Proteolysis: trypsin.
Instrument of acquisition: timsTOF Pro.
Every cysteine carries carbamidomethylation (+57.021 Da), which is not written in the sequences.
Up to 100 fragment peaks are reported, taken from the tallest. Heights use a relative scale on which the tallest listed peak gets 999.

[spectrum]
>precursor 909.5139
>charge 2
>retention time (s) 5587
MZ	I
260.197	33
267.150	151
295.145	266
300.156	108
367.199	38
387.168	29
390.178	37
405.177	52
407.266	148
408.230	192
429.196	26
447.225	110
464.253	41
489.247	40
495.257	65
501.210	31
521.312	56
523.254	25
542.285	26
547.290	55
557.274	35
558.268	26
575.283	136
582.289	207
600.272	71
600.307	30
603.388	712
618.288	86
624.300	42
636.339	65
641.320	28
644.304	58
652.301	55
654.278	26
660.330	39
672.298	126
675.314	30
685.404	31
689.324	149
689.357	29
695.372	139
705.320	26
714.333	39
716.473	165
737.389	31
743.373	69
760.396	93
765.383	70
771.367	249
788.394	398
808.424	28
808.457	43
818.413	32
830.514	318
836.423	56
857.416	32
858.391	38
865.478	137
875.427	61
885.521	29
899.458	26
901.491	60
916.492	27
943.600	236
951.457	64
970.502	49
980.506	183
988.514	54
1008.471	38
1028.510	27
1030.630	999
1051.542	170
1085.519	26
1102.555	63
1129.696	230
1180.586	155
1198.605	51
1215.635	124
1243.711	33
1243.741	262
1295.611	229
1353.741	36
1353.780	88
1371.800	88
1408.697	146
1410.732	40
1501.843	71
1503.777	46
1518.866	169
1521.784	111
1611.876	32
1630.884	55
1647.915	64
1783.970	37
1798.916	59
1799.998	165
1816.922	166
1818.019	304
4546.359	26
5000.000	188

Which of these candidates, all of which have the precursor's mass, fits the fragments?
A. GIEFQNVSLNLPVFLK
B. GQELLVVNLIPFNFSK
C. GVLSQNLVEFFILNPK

Candidate A. Matched b and y ions: 21 for A, 1 for B and 0 for C.

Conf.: 99%
Fragment ions:
* 1030.630 = y9
* 603.388 = y5
* 788.394 = b7
* 830.514 = y7
* 1818.019 = parent
* 1243.741 = y11
* 771.367 = b7-NH3
* 943.600 = y8
* 1129.696 = y10
* 1518.866 = y13
* 716.473 = y6
* 689.324 = b6
* 407.266 = y3
* 575.283 = b5
* 672.298 = b6-NH3
* 1215.635 = b11
* 447.225 = b4
* 300.156 = b3
* 760.396 = a7
* 1353.780 = y12-H2O
* 1371.800 = y12
* 1501.843 = y13-NH3
* 1647.915 = y14
* 1102.555 = b10
* 875.427 = b8
* 547.290 = a5
* 1630.884 = y14-NH3
* 988.514 = b9
* 405.177 = internal EFQ
* 1198.605 = b11-NH3
* 970.502 = b9-H2O
* 489.247 = internal FQNV
* 390.178 = internal FQN
* 557.274 = b5-H2O
* 260.197 = y2
* 857.416 = b8-H2O
* 387.168 = internal EFQ-H2O
* 1085.519 = b10-NH3
Probably mixed in: FFILDEADGLLSQGYK, charge 2, m/z 908.47; its peaks: b2 295.145, y3 367.199, b3 408.230, y4 495.257, b4 521.312, y5 582.289, b5 636.339, y6 695.372, b6 765.383, y7 808.457, b7 836.423, y8 865.478, y9 980.506, b9 1008.471, y10 1051.542, y11 1180.586, y12 1295.611, y13 1408.697, y14 1521.784